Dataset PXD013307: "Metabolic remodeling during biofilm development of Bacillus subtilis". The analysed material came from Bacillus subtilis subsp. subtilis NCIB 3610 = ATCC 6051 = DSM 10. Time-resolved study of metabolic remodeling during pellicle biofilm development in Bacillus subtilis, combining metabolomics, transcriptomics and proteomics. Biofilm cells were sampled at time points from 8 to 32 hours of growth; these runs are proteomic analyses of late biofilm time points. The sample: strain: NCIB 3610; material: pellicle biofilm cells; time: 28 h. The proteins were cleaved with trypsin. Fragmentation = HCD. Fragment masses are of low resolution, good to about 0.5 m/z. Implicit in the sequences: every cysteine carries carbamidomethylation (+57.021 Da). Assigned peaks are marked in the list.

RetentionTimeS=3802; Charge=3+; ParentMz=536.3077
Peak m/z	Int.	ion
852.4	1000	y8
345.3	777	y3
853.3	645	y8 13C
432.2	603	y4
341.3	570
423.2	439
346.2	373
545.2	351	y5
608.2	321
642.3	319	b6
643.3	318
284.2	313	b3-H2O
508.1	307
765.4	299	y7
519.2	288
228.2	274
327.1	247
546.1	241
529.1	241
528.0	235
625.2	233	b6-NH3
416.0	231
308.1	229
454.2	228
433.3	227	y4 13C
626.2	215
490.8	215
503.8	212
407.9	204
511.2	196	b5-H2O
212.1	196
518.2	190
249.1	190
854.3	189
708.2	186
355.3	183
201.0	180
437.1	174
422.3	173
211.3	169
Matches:
#1 STLLNLISGYISPTK	99%
Modified residues: none
Chemical formula: C73H123N17O23
Monoisotopic mass: 1605.8978 Da
Precursor error: +2.2 ppm
Explained intensity: 41%
Cleavages seen: 6 of 14
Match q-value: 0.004
From protein: ABC transporter ATP-binding protein YtrE (ytrE, O34392)
Protein positions: 49-63
Organism: Bacillus subtilis
Neutral mass: 1605.901 Da
Order taken from the database: S1-L6, G9-Y10, P13-K15